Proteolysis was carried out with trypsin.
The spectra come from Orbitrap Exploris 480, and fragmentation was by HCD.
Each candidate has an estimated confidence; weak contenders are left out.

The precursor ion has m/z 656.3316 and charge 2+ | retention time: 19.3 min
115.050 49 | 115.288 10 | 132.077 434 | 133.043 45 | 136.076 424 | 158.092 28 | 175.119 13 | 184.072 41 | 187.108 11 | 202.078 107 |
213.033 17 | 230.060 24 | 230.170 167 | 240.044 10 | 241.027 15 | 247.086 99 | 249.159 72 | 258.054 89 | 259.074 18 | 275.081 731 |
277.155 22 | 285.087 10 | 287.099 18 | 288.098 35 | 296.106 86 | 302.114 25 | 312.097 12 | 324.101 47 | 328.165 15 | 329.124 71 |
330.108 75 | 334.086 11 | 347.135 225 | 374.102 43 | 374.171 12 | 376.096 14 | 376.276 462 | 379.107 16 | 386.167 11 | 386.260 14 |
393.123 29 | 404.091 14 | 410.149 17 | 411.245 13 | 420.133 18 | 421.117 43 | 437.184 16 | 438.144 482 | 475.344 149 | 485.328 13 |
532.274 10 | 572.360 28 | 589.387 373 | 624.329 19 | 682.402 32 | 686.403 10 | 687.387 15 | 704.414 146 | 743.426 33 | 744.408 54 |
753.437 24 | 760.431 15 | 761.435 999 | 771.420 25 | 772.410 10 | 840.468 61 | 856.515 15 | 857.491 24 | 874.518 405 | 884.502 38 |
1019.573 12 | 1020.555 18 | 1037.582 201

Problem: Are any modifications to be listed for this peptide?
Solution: Yes, this peptide carries carbamidomethylation on C2 and a TMT 6/10/11-plex tag on K9.

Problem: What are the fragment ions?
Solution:
* 376.276 = y(1)+
* 475.344 = y(2)+
* 589.387 = y(3)+
* 704.414 = y(4)+
* 761.435 = y(5)+
* 874.518 = y(6)+
* 1037.582 = y(7)+
* 275.081 = b(2)+
* 438.144 = b(3)+
* 572.360 = y(3)-NH3+
* 686.403 = y(4)-H2O+
* 687.387 = y(4)-NH3+
* 743.426 = y(5)-H2O+
* 744.408 = y(5)-NH3+
* 856.515 = y(6)-H2O+
* 857.491 = y(6)-NH3+
* 1019.573 = y(7)-H2O+
* 1020.555 = y(7)-NH3+
* 258.054 = b(2)-NH3+
* 420.133 = b(3)-H2O+
* 421.117 = b(3)-NH3+
* 247.086 = a(2)+
* 410.149 = a(3)+
* 249.159 = internal-YI-CO
* 277.155 = internal-YI
* 287.099 = internal-GDN
* 296.106 = internal-C[Carbamidomethyl]Y-CO
* 324.101 = internal-C[Carbamidomethyl]Y
* 386.167 = internal-GDNV
* 437.184 = internal-C[Carbamidomethyl]YI
* 133.043 = imm(C(cam))
* 136.076 = imm(Y)
* 230.170 = intact tag

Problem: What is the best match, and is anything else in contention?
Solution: NC[Carbamidomethyl]YIGDNVK[TMT6plex]
Assignment confidence: secure
Other candidates: none close